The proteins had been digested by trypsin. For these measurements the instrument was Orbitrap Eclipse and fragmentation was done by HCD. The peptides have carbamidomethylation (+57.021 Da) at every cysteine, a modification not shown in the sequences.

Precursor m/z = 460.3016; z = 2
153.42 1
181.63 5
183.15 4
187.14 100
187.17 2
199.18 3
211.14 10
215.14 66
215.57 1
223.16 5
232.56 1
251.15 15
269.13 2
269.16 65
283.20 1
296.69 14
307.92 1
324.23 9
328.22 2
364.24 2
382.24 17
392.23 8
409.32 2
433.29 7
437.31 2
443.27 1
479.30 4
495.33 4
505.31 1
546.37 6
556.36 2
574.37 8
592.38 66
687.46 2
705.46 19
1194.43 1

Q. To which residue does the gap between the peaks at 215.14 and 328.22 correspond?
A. Gap 113.08: leucine or isoleucine (L/I), residue mass 113.08.

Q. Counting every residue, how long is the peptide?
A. Residue count: 8.

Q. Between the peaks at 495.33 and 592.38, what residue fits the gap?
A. Gap of 97.05 observed, consistent with residue mass 97.05 for proline (P).

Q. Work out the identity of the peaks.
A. 269.16 -> y2 | 382.24 -> y3 | 495.33 -> y4 | 592.38 -> y5 | 296.69 -> y5(2+) | 705.46 -> y6 | 215.14 -> b2 | 328.22 -> b3 | 251.15 -> y2-H2O | 364.24 -> y3-H2O | 187.14 -> a2 | 183.15 -> int IP-CO | 211.14 -> int IP | 324.23 -> int LIP | 437.31 -> int LIPL

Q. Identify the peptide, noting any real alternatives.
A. TLIPLIHL
Certainty: secure, 99%

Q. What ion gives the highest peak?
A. m/z 187.14 represents a2, namely the first 2 residues (TL), charge 1+, minus CO.

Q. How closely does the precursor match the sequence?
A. Against the calculated m/z of 460.3024, the error is -1.7 ppm.